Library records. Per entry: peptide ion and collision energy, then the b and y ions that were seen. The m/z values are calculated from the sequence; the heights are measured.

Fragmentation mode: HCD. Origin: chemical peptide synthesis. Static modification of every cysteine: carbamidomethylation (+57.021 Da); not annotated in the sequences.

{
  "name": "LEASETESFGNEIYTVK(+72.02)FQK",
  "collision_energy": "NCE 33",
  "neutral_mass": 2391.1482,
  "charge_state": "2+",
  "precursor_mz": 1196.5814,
  "mz": [147.113,243.134,275.171,314.171,401.203,422.240,622.356,721.424,760.336,822.472,985.535,1098.619,1227.662,1294.543,1341.705,1398.726,1545.795,1632.827,1862.917],
  "intensity": [14,46,13,25,6,34,100,26,7,37,43,16,13,5,6,32,16,14,6],
  "ion": ["y1","b2","y2","b3","b4","y3","y4","y5","b7","y6","y7","y8","y9","b12","y10","y11","y12","y13","y15"]
}

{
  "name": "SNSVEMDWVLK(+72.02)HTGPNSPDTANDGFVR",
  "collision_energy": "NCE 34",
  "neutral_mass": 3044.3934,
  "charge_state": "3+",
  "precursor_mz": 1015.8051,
  "mz": [175.119,202.082,274.187,289.114,297.156,388.183,478.277,517.225,546.259,593.304,695.323,707.347,774.358,778.384,842.887,879.432,934.436,942.945,949.372,994.459,999.487,1049.022,1091.512,1142.061,1161.525,1178.544,1199.575,1265.095,1292.587,1313.080,1329.616,1379.151,1389.639,1422.667,1446.661,1547.708,1684.767,1884.883],
  "intensity": [28,76,7,58,3,10,100,10,6,11,5,14,7,14,34,57,9,26,3,13,15,16,83,20,4,28,15,8,10,4,15,3,33,5,64,53,26,7],
  "ion": ["y1","b2","y2","b3","y5^2","b4","y4","b5","y10^2","y5","y13^2","y6","y15^2","y7","y16^2","y8","b16^2","y17^2","b8","y9","y18^2","y19^2","y10","y20^2","b10","y11","y21^2","y22^2","y12","b24^2","y23^2","y24^2","y13","y25^2","y14","y15","y16","y17"]
}

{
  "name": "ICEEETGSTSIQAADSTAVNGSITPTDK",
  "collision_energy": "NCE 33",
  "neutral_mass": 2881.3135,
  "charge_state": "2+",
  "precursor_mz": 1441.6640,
  "mz": [363.187,460.240,561.288,818.425,932.468,1102.574,1405.681],
  "intensity": [19,100,49,20,48,19,22],
  "ion": ["y3","y4","y5","y8","y9","y11","y14"]
}

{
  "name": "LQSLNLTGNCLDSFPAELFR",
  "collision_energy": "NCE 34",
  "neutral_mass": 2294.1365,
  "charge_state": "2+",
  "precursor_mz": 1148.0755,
  "mz": [175.119,242.150,322.187,329.182,435.271,442.266,556.309,564.314,635.351,669.393,732.404,770.441,879.472,966.504,1081.531,1194.615,1354.646,1468.689,1525.710,1626.758,1739.842,1853.885,1966.969],
  "intensity": [27,39,15,41,28,4,8,9,8,5,100,2,19,79,35,22,21,16,59,57,17,13,2],
  "ion": ["y1","b2","y2","b3","y3","b4","b5","y4","y5","b6","y6","b7","y7","y8","y9","y10","y11","y12","y13","y14","y15","y16","y17"]
}